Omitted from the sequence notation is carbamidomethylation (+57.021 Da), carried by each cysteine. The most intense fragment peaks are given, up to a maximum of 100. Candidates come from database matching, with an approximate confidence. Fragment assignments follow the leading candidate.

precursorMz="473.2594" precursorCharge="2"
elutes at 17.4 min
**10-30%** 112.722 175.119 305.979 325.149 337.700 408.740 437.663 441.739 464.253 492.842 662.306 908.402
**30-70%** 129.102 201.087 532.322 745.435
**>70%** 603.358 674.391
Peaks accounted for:
y1 175.12
b2 201.09
b4-H2O 325.15
y6 2+ 337.70
y8 2+ 408.74
precursor-H2O 2+ 464.25
y4 532.32
y5 603.36
y6 674.39
y7 745.44
Call: EAAAATQKR (prob. 99%)
Modifications: none
Monoisotopic mass: 944.5039 Da
Precursor error: +0.3 ppm
Explained intensity: 70%
Protein: Plectin (PLEC, Q15149)
Protein's organism: Homo sapiens

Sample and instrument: Taxon: Homo sapiens. Recorded for this sample: run type: fraction series; material: kidney cortex biopsy, pooled; fraction: gel slice 03. Enzyme used for proteolysis: trypsin. Acquisition instrument: Q Exactive HF.